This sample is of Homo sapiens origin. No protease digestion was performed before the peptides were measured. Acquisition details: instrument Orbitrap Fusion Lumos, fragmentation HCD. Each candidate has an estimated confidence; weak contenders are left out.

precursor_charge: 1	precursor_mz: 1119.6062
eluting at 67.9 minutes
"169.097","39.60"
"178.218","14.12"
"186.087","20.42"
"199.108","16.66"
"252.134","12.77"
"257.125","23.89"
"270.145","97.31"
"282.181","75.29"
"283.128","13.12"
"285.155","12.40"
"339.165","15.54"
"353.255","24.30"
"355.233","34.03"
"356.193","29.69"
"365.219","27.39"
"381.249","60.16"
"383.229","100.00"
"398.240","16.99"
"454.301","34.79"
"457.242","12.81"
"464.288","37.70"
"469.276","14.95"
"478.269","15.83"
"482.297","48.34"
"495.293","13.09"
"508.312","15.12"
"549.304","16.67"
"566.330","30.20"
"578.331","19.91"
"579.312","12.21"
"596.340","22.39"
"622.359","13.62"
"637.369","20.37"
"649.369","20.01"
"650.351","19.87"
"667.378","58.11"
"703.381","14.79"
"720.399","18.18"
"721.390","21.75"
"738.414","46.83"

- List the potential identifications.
  1. TPALVNAAVTY [very high]

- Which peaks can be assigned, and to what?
  383.229 b4; 270.145 b3; 282.181 int(PAL); 381.249 int(PALV); 667.378 b7; 482.297 b5; 738.414 b8; 169.097 int(PA); 464.288 b5-H2O; 454.301 a5; 355.233 a4; 566.330 int(PALVNA); 356.193 int(VNAA); 257.125 int(NAA); 596.340 b6; 721.390 b8-NH3; 186.087 int(NA); 649.369 b7-H2O; 578.331 b6-H2O; 650.351 b7-NH3; 720.399 b8-H2O; 398.240 int(ALVN); 199.108 b2; 283.128 y2; 495.293 int(PALVN); 285.155 int(VNA); 579.312 b6-NH3

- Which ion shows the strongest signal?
  The signal at m/z 383.229 corresponds to b4, namely the first 4 residues (TPAL), charge 1+.

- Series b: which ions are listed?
  b2, b3, b4, b5, b6, b7 and b8.